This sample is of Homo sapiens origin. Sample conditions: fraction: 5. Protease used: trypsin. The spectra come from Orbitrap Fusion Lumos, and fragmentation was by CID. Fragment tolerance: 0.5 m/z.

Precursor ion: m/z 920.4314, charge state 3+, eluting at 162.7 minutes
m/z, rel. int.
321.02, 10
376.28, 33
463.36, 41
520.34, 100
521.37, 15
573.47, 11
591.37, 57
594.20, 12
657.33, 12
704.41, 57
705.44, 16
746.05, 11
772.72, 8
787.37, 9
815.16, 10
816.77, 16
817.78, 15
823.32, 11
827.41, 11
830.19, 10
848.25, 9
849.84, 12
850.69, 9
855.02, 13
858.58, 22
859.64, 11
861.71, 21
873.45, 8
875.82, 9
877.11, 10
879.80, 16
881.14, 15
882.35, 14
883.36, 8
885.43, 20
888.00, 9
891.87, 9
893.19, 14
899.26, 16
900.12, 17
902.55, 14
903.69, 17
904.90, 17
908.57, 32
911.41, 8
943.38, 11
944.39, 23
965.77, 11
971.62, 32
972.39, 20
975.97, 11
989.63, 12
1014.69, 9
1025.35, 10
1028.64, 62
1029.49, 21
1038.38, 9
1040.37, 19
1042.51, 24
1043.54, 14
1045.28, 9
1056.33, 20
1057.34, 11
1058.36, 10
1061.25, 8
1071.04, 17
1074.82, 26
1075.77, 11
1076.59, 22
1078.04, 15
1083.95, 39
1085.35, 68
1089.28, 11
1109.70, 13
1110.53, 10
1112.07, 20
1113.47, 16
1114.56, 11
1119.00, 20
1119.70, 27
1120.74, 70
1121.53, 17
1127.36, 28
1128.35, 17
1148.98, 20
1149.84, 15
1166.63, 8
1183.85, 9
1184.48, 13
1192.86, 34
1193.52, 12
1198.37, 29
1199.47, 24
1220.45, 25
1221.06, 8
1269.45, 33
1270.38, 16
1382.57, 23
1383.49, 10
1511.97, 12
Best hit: (ac)-MM(ox)SDASDM(ox)LAAALEQMDGIIAGSK(tmt) - toss-up / (ac)-M(ox)MSDASDM(ox)LAAALEQMDGIIAGSK(tmt) - long shot
Protein match: Liprin-beta-1 (PPFIBP1, Q86W92)
Residues: 1-24
Protein's organism: Homo sapiens
Observed mass: 2758.272 Da
Annotated peaks, assuming the first: y1 at 376.28, y2 at 463.36, y3 at 520.34, y4 at 591.37, y5 at 704.41, y8 at 989.63, y12²⁺ at 746.05, y19²⁺ at 1083.95, y20²⁺ at 1119.00, b2 at 321.02, b5 at 594.20, b9 at 1056.33, b10 at 1127.36, b11 at 1198.37, b12 at 1269.45, b13 at 1382.57, b19²⁺ at 1028.64, b20²⁺ at 1085.35, b22²⁺ at 1148.98, b23²⁺ at 1192.86, b9-H2O at 1038.38, b8 or b17²⁺ at 943.38, y8-H2O or b18²⁺ at 971.62, y9 or b21²⁺ at 1120.74, y3 isotope at 521.37, y5 isotope at 705.44, b9 isotope at 1057.34, b10 isotope at 1128.35, b11 isotope at 1199.47, b12 isotope at 1270.38, b13 isotope at 1383.49